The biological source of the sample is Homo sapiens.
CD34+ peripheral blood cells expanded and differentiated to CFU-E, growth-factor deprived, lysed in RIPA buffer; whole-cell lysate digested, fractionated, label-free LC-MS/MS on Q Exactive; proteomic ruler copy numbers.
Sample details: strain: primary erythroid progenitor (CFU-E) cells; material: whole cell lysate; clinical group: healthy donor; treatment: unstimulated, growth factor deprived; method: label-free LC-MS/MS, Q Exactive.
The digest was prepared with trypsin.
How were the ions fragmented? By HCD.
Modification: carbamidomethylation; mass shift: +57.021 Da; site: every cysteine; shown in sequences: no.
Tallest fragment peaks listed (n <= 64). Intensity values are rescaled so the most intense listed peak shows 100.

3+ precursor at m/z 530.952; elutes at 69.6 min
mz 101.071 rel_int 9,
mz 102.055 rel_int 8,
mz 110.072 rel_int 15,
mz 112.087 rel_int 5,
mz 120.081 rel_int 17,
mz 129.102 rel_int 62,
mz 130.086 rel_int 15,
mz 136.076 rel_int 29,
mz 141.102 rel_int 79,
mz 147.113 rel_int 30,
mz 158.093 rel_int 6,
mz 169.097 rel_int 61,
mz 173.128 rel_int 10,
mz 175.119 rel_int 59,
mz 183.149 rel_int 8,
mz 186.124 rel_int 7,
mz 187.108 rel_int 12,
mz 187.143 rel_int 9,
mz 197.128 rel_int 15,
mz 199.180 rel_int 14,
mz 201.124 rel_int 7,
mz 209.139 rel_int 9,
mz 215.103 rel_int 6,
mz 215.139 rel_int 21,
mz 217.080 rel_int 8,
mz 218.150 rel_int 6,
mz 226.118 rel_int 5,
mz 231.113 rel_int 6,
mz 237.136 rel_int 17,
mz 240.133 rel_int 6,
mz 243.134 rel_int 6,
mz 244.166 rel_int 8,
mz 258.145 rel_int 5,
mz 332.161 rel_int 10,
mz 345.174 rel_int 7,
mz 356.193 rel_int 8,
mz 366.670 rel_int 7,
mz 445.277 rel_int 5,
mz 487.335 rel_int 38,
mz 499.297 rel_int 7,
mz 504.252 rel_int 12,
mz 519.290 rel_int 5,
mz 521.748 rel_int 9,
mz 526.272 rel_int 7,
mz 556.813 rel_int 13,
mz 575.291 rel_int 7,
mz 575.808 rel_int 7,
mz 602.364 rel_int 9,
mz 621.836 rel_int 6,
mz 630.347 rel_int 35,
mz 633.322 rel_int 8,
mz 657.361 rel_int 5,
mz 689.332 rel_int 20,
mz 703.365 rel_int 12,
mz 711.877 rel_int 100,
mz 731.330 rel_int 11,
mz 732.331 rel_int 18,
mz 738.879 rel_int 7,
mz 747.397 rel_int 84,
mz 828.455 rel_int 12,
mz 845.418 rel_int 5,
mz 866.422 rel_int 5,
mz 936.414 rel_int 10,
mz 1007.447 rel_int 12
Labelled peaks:
175.119	y1
487.335	y4
602.364	y5
828.455	y7
556.813	y9++
630.347	y10++
711.877	y11++
747.397	y12++
169.097	b2
332.161	b3
158.093	y1-NH3
621.836	y10-NH3++
703.365	y11-NH3++
738.879	y12-NH3++
141.102	a2
101.071	Imm-Q
102.055	Imm-E
112.087	Imm-R-NH3
120.081	Imm-F
136.076	Imm-Y
Peptide: PAYFQRPEN[+0.9840]ALKR
Conf.: 0.99
Chemical formula: C72H111N21O20 | Share of listed intensity explained: 55% | Bonds covered: 8 of 12